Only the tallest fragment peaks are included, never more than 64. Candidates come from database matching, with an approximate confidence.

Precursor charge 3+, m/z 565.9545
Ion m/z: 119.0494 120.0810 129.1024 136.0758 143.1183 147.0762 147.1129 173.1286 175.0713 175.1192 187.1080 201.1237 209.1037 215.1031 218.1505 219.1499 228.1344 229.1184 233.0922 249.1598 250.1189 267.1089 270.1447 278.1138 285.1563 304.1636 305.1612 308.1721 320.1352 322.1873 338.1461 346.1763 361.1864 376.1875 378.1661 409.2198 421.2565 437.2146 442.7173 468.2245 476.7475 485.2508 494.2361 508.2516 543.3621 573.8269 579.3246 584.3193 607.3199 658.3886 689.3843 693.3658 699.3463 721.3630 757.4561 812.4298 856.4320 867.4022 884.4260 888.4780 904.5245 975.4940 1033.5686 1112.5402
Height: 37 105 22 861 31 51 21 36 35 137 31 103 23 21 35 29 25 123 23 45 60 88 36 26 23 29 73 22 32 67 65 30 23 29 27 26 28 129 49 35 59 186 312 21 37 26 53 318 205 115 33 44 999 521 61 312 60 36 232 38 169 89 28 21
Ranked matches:
- HEAVGLNYIDVYFR - very strong, 99%
PTMs: none
Molecular formula: C79H114N20O22
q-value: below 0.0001
Protein match: Quinone oxidoreductase (H16_A0933, Q0KD42)
Species: Cupriavidus necator
Precursor neutral mass: 1694.842 Da
What each peak is:
* 120.0810 = imm(F)
* 136.0758 = imm(Y)
* 175.1192 = y(1)
* 187.1080 = int(DV-28)
* 215.1031 = int(DV)
* 228.1344 = int(LN)
* 250.1189 = int(NY-28)
* 267.1089 = b(2)
* 278.1138 = int(NY)
* 285.1563 = int(GLN)
* 304.1636 = b(6)^2
* 305.1612 = y(2)-17
* 320.1352 = b(3)-18
* 322.1873 = y(2)
* 338.1461 = b(3)
* 361.1864 = b(7)^2
* 378.1661 = int(DVY)
* 409.2198 = a(4)
* 437.2146 = b(4)
* 442.7173 = b(8)^2
* 468.2245 = y(3)-17
* 485.2508 = y(3)
* 494.2361 = b(5)
* 579.3246 = a(6)
* 584.3193 = y(4)
* 607.3199 = b(6)
* 693.3658 = a(7)
* 699.3463 = y(5)
* 721.3630 = b(7)
* 812.4298 = y(6)
* 856.4320 = a(8)
* 867.4022 = b(8)-17
* 884.4260 = b(8)
* 975.4940 = y(7)
* 1112.5402 = b(10)
Likely also present: VEFVDALAIR [z=2] - b(2) 229.1184, b(3) 376.1875, y(5) 543.3621, y(6) 658.3886, y(7) 757.4561, y(8) 904.5245, y(9) 1033.5686

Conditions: Sample from Cupriavidus necator H16. Sample details: strain: H16 (DSM 428); genome: GCA_000009285.2; material: whole cells; setting: chemostat steady state; medium: minimal medium, ammonium limitation (fructose carbon source); dilution rate: 0.25 per hour. The digestion used trypsin. Fragmentation by HCD; spectra measured on Q Exactive HF.